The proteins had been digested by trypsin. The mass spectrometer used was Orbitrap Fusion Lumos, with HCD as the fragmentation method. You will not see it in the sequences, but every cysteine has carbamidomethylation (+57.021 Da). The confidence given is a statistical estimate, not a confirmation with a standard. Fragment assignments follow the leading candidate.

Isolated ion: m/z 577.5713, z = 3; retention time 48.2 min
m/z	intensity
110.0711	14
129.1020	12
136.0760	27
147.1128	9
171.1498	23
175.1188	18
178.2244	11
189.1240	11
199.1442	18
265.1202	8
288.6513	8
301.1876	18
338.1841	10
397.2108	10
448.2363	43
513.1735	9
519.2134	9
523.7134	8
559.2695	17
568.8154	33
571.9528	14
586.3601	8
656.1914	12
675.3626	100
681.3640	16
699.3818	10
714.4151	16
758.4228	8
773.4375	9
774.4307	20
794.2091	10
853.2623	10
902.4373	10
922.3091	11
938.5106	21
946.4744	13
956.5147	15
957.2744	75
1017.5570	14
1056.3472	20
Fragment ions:
| m/z | ion |
|---|---|
| 175.12 | y1 |
| 448.24 | y3 |
| 288.65 | y4(2+) |
| 675.36 | y5 |
| 338.18 | y5(2+) |
| 774.43 | y6 |
| 946.47 | y8 |
| 656.19 | b5 |
| 957.27 | b8 |
| 1056.35 | b9 |
| 559.27 | y4-NH3 |
| 171.15 | int VV-CO |
| 199.14 | int VV |
| 136.08 | imm Y |
Peptide call: YDGCCEGDVVQCIR
Estimated confidence: 99%
Could also be: n/a
Modified residues: only the fixed ones
Chemical formula: C68H107N21O26S3
Theoretical neutral mass: 1729.6858 Da
Precursor error: +3.6 ppm
Matched intensity: 55%
Bond coverage: 7 of 13
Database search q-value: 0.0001